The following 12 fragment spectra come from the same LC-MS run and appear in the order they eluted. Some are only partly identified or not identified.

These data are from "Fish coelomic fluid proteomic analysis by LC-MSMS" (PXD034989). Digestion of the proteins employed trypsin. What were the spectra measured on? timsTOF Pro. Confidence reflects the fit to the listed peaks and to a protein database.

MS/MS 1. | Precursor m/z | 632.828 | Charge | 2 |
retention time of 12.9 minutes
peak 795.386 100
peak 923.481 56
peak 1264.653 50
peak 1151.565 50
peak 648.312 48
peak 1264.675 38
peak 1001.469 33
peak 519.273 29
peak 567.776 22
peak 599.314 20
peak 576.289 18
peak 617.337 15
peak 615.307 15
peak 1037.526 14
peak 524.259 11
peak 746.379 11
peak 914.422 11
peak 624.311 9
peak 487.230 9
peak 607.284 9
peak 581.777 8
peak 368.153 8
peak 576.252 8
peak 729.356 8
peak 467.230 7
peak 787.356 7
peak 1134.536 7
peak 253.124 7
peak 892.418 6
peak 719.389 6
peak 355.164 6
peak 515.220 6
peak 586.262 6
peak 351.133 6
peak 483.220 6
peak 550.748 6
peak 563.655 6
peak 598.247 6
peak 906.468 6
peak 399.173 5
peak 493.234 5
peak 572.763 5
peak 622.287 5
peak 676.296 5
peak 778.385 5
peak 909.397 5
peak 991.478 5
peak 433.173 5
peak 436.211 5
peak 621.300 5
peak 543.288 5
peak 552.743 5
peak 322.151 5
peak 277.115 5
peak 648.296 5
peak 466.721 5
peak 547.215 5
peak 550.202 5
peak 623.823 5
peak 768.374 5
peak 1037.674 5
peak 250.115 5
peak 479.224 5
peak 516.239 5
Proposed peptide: LNNKFEEGSVK (near certain, 99%)
Matched intensity: 61%
Fragment ions: 795.39 = y_7, 923.48 = y_8, 1264.65 = parent, 1151.57 = y_10, 648.31 = y_6, 1001.47 = b_9-H2O, 519.27 = y_5, 567.78 = y_10-NH3^2, 576.29 = y_10^2, 617.34 = b_5, 1037.53 = y_9, 746.38 = b_6, 914.42 = b_8-H2O, 624.31 = parent-NH3^2, 729.36 = b_6-NH3, 1134.54 = y_10-NH3, 906.47 = y_8-NH3, 277.12 = internal FE, 466.72 = b_8^2, 623.82 = parent-H2O^2

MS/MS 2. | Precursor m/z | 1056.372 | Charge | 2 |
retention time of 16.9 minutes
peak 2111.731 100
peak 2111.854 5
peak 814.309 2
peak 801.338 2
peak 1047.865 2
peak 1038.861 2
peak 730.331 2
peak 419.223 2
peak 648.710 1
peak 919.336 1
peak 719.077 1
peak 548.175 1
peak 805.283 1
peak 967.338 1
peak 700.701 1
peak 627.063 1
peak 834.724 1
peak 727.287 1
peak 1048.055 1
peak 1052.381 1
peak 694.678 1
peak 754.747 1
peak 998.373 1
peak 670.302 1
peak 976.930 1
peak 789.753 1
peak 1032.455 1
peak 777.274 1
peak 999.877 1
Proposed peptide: DC(cam)LDGTDEADC(cam)DSDSDGHK (toss-up, 60%); another sequence or form (toss-up, 40%)
Fragment ions: 2111.73 = parent, 1047.87 = parent-NH3^2, 727.29 = y_7-H2O, 777.27 = b_7

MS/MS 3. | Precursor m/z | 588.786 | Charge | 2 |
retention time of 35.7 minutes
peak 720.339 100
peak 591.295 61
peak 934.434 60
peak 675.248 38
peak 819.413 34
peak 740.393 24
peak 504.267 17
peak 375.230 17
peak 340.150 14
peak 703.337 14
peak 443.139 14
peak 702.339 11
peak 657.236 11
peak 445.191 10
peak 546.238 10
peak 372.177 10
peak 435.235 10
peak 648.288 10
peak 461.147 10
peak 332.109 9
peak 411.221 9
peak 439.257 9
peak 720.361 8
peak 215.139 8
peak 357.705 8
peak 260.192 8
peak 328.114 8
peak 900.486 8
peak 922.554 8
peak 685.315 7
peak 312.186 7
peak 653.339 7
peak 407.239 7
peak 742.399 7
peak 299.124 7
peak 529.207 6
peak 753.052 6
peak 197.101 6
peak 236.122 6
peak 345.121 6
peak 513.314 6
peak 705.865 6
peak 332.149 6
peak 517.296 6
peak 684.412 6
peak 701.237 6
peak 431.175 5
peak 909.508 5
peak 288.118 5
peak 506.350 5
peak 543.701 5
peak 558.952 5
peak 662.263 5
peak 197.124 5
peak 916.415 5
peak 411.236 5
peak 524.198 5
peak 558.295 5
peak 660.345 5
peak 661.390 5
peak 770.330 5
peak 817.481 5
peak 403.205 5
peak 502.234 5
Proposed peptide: EIDVESEDLK (near certain, 99%)
Matched intensity: 49%
Fragment ions: 720.34 = y_6, 591.30 = y_5, 934.43 = y_8, 819.41 = y_7, 504.27 = y_4, 375.23 = y_3, 340.15 = b_3-H2O, 702.34 = y_6-H2O, 445.19 = internal VESE, 461.15 = internal ESED, 332.11 = internal SED, 215.14 = a_2, 260.19 = y_2, 431.18 = internal DVES, 916.42 = y_8-H2O

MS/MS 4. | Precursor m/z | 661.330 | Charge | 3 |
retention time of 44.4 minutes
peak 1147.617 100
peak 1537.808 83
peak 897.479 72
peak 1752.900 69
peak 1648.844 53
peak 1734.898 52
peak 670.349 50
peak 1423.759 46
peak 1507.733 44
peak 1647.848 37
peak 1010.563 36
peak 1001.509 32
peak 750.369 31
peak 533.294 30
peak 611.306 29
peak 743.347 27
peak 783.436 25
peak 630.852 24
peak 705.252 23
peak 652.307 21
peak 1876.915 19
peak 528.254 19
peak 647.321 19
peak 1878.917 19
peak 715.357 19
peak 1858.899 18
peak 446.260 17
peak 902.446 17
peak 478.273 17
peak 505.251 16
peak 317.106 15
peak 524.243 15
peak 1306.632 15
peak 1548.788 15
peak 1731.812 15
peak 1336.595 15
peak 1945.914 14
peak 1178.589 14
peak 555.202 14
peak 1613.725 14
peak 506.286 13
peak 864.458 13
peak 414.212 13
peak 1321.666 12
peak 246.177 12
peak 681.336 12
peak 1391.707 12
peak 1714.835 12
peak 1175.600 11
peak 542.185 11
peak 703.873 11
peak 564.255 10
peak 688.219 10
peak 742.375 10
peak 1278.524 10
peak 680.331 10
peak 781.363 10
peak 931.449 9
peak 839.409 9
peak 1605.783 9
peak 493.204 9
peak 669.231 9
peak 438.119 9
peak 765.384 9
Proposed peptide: DNSQNYIHINIHSAEVK (near certain, 99%)
Matched intensity: 56%
Fragment ions: 1147.62 = y_10, 1537.81 = y_13, 897.48 = y_8, 1752.90 = y_15, 1648.84 = y_14-NH3, 1734.90 = y_15-H2O, 670.35 = y_6, 1423.76 = y_12, 1647.85 = y_14-H2O, 1010.56 = y_9, 533.29 = y_5, 783.44 = y_7, 630.85 = y_11^2, 705.25 = b_6-NH3, 528.25 = internal NYIH, 446.26 = y_4, 478.27 = internal IHIN, 317.11 = b_3, 414.21 = internal YIH, 246.18 = y_2, 542.19 = b_5-NH3, 703.87 = y_12-NH3^2, 493.20 = internal SQNY

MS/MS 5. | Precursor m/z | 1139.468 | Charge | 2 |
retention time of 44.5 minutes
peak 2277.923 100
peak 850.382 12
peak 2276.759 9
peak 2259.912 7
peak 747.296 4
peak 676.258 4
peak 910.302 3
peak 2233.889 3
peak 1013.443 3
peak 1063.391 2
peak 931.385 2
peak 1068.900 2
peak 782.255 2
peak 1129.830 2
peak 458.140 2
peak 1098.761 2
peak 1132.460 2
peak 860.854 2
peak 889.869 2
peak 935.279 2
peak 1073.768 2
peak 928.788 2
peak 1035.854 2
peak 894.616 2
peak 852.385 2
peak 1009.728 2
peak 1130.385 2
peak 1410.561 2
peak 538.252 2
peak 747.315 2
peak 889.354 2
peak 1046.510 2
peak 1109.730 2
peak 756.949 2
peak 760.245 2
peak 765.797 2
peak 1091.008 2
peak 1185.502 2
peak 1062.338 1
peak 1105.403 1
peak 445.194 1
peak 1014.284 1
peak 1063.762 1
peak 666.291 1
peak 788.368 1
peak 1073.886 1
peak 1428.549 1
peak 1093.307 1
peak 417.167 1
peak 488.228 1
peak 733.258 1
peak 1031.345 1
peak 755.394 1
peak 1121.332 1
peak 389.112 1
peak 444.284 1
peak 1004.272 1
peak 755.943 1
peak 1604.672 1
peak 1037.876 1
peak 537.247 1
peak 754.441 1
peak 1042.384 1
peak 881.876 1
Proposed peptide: TDEAVC(cam)ASDNTTYPSEC(cam)VMK (very likely, 90%)
Matched intensity: 58%
Fragment ions: 2277.92 = parent, 850.38 = y_7, 747.30 = b_7, 676.26 = b_6, 1013.44 = y_8, 1063.39 = b_10, 931.39 = y_16^2, 1410.56 = b_13-H2O, 666.29 = y_5, 1428.55 = b_13, 417.17 = b_4, 537.25 = y_4

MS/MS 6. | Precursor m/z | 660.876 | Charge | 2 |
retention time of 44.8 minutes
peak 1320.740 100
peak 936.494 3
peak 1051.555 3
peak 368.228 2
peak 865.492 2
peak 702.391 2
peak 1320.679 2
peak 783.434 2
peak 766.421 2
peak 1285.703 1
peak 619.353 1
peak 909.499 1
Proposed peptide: LRGEVFYAPIR (very likely, 90%)
Matched intensity: 95%
Fragment ions: 1320.74 = parent, 936.49 = b_8, 1051.56 = y_9, 368.23 = y_3-NH3, 865.49 = y_7, 702.39 = b_6, 766.42 = y_6, 619.35 = y_5

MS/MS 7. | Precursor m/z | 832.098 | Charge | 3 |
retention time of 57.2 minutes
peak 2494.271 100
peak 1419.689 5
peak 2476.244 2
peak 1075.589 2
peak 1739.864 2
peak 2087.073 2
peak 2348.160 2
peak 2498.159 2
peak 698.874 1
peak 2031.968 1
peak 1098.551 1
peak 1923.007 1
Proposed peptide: RKGEGISLYAPSHGLQEVYFDK (toss-up, 60%); another sequence or form (toss-up, 40%)
Fragment ions: 2494.27 = parent, 1419.69 = y_12, 1075.59 = b_10, 2348.16 = b_21, 698.87 = b_13^2, 1098.55 = y_9, 1923.01 = b_18

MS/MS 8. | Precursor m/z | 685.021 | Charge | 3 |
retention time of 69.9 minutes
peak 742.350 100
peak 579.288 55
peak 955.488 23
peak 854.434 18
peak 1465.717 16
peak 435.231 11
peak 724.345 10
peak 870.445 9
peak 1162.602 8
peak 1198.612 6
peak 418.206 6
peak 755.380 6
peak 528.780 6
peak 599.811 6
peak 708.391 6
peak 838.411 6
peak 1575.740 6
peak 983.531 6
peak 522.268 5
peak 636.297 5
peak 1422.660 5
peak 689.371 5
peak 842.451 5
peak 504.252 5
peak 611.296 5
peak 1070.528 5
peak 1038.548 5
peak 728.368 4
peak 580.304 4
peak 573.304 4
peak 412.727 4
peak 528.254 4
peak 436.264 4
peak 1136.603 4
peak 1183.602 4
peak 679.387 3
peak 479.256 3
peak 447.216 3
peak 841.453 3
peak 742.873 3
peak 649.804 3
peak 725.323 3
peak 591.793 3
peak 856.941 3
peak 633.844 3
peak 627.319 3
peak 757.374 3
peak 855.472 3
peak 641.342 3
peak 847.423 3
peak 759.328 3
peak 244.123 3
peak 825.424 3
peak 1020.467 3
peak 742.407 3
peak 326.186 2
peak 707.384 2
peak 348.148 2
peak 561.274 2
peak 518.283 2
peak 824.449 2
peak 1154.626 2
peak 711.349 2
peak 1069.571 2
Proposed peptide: AATVVQHYLNTLYGSPYR (very likely, 90%)
Matched intensity: 60%
Fragment ions: 742.35 = y_6, 579.29 = y_5, 1465.72 = y_12-H2O, 435.23 = y_3, 724.35 = y_6-H2O, 870.45 = b_8, 1198.61 = b_11, 418.21 = y_3-NH3, 599.81 = b_11^2, 838.41 = y_7-NH3, 983.53 = b_9, 522.27 = y_4, 689.37 = b_7-H2O, 842.45 = a_8, 504.25 = y_4-H2O, 1070.53 = y_9, 528.25 = internal VQHY, 1183.60 = y_10, 679.39 = a_7, 725.32 = y_6-NH3, 847.42 = y_14-NH3^2, 707.38 = b_7, 561.27 = y_5-H2O

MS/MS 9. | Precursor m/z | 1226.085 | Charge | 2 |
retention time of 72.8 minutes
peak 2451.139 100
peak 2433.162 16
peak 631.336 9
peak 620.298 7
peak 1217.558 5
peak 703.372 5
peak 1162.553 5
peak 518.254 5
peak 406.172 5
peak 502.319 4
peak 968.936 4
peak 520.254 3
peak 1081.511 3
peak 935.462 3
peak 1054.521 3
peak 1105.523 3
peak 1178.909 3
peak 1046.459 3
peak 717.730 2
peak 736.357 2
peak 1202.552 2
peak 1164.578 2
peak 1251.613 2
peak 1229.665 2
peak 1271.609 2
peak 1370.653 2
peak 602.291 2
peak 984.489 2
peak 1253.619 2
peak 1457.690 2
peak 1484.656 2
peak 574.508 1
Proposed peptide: NQYLTNPYSVAM(ox)TSYALANEGK (very likely, 90%)
Matched intensity: 71%
Fragment ions: 2451.14 = parent, 631.34 = y_6, 620.30 = b_5, 1217.56 = parent-NH3^2, 1162.55 = b_10-H2O, 518.25 = y_5, 406.17 = b_3, 1081.51 = b_9, 935.46 = y_9-NH3, 1251.61 = b_11, 1271.61 = y_12, 1370.65 = y_13, 602.29 = b_5-H2O, 1457.69 = y_14

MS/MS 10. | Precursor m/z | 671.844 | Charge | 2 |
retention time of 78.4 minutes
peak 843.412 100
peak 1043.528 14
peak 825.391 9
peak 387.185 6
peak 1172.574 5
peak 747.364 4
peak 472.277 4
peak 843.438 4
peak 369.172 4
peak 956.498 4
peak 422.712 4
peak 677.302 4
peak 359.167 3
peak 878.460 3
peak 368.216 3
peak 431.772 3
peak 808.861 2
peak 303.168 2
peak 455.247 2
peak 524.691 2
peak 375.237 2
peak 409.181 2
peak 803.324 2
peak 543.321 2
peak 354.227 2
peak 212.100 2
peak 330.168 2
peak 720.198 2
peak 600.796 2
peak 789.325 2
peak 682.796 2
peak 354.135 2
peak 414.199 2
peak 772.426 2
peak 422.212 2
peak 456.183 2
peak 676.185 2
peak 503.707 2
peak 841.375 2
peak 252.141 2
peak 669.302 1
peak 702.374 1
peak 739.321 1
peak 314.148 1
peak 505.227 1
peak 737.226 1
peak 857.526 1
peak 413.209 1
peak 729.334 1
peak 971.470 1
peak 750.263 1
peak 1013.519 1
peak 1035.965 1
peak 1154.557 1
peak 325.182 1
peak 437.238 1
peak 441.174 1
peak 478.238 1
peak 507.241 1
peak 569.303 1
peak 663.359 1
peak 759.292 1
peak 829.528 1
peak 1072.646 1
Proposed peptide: GLESIPNFFYR (very likely, 90%)
Matched intensity: 56%
Fragment ions: 843.41 = y_6, 1043.53 = y_8, 387.19 = b_4, 1172.57 = y_9, 369.17 = b_4-H2O, 956.50 = y_7, 422.21 = y_6^2, 669.30 = internal PNFFY, 729.33 = y_5-NH3, 1154.56 = y_9-H2O

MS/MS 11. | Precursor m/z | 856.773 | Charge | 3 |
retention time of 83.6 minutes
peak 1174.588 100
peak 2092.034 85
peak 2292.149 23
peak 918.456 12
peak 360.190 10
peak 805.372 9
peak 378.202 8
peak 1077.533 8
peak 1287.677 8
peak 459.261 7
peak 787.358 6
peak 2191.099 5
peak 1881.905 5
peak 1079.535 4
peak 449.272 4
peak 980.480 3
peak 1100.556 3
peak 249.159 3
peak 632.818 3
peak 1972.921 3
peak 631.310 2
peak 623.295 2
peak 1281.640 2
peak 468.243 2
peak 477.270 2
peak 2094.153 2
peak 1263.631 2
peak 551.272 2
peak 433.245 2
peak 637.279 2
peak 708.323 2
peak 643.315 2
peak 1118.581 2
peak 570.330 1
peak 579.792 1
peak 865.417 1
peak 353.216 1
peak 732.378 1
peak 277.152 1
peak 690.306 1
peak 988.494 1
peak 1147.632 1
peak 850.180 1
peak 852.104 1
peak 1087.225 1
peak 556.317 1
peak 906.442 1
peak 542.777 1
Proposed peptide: YLTVPIAADSSYIPPGEFLSHYK (very likely, 90%)
Matched intensity: 82%
Fragment ions: 1174.59 = y_10, 2092.03 = y_19, 2292.15 = y_21, 360.19 = b_3-H2O, 378.20 = b_3, 1077.53 = y_9, 1287.68 = y_11, 459.26 = b_4-H2O, 2191.10 = y_20, 1881.91 = y_17, 449.27 = a_4, 980.48 = y_8, 1100.56 = b_11-H2O, 249.16 = a_2, 631.31 = internal PGEFLS, 1281.64 = b_12, 468.24 = internal PIAAD, 477.27 = b_4, 1263.63 = b_12-H2O, 1118.58 = b_11, 353.22 = internal PIAA, 277.15 = b_2, 556.32 = b_5-H2O, 906.44 = y_7-NH3

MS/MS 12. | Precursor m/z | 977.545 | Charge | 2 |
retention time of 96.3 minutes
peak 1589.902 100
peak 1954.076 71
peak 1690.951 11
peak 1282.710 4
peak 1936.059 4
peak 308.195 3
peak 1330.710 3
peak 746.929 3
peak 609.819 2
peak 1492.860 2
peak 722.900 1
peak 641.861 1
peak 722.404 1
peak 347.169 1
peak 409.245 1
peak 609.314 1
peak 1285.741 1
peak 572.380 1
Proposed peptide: (pyro)-QGVPPPLPPKVTVNVC(cam)IR (toss-up, 60%); another sequence or form (toss-up, 40%)
Fragment ions: 1589.90 = y_14, 1954.08 = parent, 1282.71 = y_11, 308.20 = internal PPL, 746.93 = y_13^2, 1492.86 = y_13, 641.86 = y_11^2, 347.17 = b_4-H2O